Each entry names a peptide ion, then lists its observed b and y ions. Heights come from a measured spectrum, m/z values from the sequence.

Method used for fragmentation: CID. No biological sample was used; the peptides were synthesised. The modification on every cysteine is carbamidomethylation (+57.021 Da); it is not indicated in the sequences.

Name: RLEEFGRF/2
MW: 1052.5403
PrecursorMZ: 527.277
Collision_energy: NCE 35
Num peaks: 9
270.192 9 b2
379.209 32 y3
399.235 36 b3
444.738 100 b7++
655.320 23 y5
675.346 18 b5
732.367 14 b6
784.362 9 y6
897.446 14 y7

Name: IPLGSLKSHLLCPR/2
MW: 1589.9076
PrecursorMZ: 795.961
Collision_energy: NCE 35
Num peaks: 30
272.172 8 y2
324.228 2 b3
355.234 4 b7++
381.250 3 b4
398.750 1 b8++
432.202 21 y3
441.734 1 y7++
468.282 8 b5
505.782 3 y8++
545.286 20 y4
562.324 3 y9++
581.366 12 b6
605.840 5 y10++
634.351 27 y11++
658.370 16 y5
660.379 4 b12++
690.893 12 y12++
709.461 26 b7
739.419 100 y13++
882.461 71 y7
933.552 8 b9
1010.556 36 y8
1046.636 11 b10
1123.641 11 y9
1159.720 18 b11
1210.672 6 y10
1267.694 15 y11
1319.750 12 b12
1380.778 9 y12
1416.803 2 b13

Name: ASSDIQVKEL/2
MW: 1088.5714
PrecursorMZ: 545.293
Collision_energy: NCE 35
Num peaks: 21
159.076 2 b2
246.108 2 b3
261.145 14 y2
361.135 9 b4
365.229 2 y6++
389.239 100 y3
415.224 3 b8++
422.742 3 y7++
466.258 21 y8++
474.219 23 b5
479.746 34 b9++
488.308 43 y4
509.774 8 y9++
602.278 17 b6
616.366 40 y5
701.346 68 b7
729.451 12 y6
829.441 33 b8
844.477 9 y7
931.509 16 y8
958.484 24 b9

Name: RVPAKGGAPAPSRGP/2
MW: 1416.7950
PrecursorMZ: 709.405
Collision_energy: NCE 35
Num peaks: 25
256.177 7 b2
329.193 5 y3
341.188 7 y7++
424.267 8 b4
453.269 2 b10++
513.278 2 y5
552.362 9 b5
581.820 16 y13++
584.315 10 y6
609.383 26 b6
623.362 100 b13++
631.354 15 y14++
651.873 10 b14++
666.405 8 b7
681.368 27 y7
737.442 31 b8
809.426 7 y9
866.448 18 y10
905.532 39 b10
994.543 9 y11
1002.584 1 b11
1089.616 10 b12
1162.633 59 y13
1245.717 1 b13
1261.701 11 y14

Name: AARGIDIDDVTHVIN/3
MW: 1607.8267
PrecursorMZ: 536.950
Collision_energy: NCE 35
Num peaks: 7
406.717 2 b8++
464.230 1 b9++
513.764 2 b10++
583.320 2 y5
632.818 1 b12++
682.388 14 y6
738.894 100 b14++

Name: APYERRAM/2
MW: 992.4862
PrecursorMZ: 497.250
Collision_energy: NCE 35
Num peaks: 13
169.097 12 b2
267.152 50 y4++
331.674 6 y5++
332.160 12 b3
377.197 25 y3
387.206 81 b6++
413.205 12 y6++
422.725 25 b7++
461.203 81 b4
461.732 50 y7++
533.298 100 y4
617.304 6 b5
662.340 6 y5

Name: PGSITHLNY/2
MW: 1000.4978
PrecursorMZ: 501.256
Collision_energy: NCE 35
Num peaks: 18
155.081 6 b2
182.081 11 y1
242.114 8 b3
296.124 21 y2
297.156 12 b6++
353.698 11 b7++
355.198 7 b4
409.208 11 y3
410.719 100 b8++
456.245 8 b5
546.267 23 y4
593.304 29 b6
647.315 24 y5
706.388 45 b7
760.399 5 y6
820.431 14 b8
847.431 16 y7
904.452 19 y8

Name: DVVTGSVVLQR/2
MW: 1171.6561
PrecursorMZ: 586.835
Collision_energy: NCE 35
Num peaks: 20
175.119 4 y1
215.103 33 b2
303.178 32 y2
314.171 34 b3
415.219 33 b4
416.262 63 y3
430.253 6 y8++
472.240 7 b5
479.788 93 y9++
515.330 80 y4
559.272 14 b6
614.398 24 y5
658.341 19 b7
701.430 25 y6
757.409 30 b8
758.452 85 y7
859.500 100 y8
870.493 22 b9
958.568 26 y9
998.552 12 b10

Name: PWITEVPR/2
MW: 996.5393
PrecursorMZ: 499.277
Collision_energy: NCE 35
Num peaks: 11
175.119 1 y1
272.172 9 y2
284.139 65 b2
371.240 15 y3
397.223 22 b3
450.751 2 y7++
601.330 57 y5
627.314 6 b5
714.414 100 y6
726.382 4 b6
900.494 10 y7

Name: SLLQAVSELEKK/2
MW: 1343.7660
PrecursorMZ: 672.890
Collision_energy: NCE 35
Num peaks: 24
201.123 5 b2
275.208 10 y2
314.207 6 b3
367.208 2 y6++
404.250 3 y3
442.266 3 b4
452.261 4 y8++
513.303 9 b5
516.290 9 y9++
517.334 9 y4
572.832 54 y10++
612.372 6 b6
629.374 6 y11++
646.377 9 y5
699.404 2 b7
733.409 39 y6
828.446 2 b8
832.477 38 y7
903.515 100 y8
941.530 3 b9
1031.573 25 y9
1070.573 8 b10
1144.657 8 y10
1198.668 1 b11

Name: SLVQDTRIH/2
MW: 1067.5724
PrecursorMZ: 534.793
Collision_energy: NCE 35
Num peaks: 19
156.077 7 y1
201.123 24 b2
269.161 7 y2
300.192 11 b3
385.201 27 y6++
400.717 2 b7++
425.262 16 y3
428.250 5 b4
434.735 100 y7++
457.259 2 b8++
491.277 11 y8++
526.310 55 y4
543.277 3 b5
641.337 59 y5
644.325 3 b6
769.395 74 y6
800.426 15 b7
868.464 28 y7
913.510 50 b8

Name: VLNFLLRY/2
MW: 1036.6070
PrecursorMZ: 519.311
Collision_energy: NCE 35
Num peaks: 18
182.081 43 y1
213.160 35 b2
282.679 5 y4++
327.203 17 b3
338.182 32 y2
356.213 5 y5++
413.235 16 y6++
428.774 100 b7++
451.266 43 y3
469.777 9 y7++
474.271 25 b4
564.350 38 y4
587.355 19 b5
700.439 14 b6
711.419 29 y5
825.462 88 y6
856.540 87 b7
938.546 3 y7